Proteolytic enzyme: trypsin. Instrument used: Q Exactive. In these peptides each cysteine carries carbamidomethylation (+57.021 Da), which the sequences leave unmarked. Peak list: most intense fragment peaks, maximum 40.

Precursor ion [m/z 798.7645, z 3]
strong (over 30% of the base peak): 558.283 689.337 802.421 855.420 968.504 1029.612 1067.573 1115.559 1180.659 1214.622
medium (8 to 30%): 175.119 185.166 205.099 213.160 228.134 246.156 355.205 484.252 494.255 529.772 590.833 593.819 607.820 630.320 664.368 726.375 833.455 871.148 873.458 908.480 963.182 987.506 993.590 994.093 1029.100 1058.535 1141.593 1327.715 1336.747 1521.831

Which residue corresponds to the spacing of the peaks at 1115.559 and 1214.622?
The observed gap, 99.063, agrees with the residue mass of valine (V), 99.068.

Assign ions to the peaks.
355.21 y3; 484.25 y4; 726.38 y6; 855.42 y7; 968.50 y8; 1067.57 y9; 1180.66 y10; 590.83 y10^2+; 1336.75 y12; 1521.83 y15; 689.34 b6; 802.42 b7; 873.46 b8; 987.51 b10; 494.26 b10^2+; 1058.54 b11; 529.77 b11^2+; 1115.56 b12; 558.28 b12^2+; 1214.62 b13; 607.82 b13^2+; 1327.72 b14; 185.17 internal VI-28; 205.10 internal GF; 213.16 internal VI; 228.13 internal AGV

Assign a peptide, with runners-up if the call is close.
NRDGFVIAGGAGVLVLEELEHAK
Est. probability: 99%

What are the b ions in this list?
b6, b7, b8, b10, b11, b12, b13 and b14.

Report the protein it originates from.
3-oxoacyl-[acyl-carrier-protein] synthase 1 (EHO51_13860, A0A3G8M7Y8, Methylocystis rosea), residues 223 to 245 (shared; other genes: 1).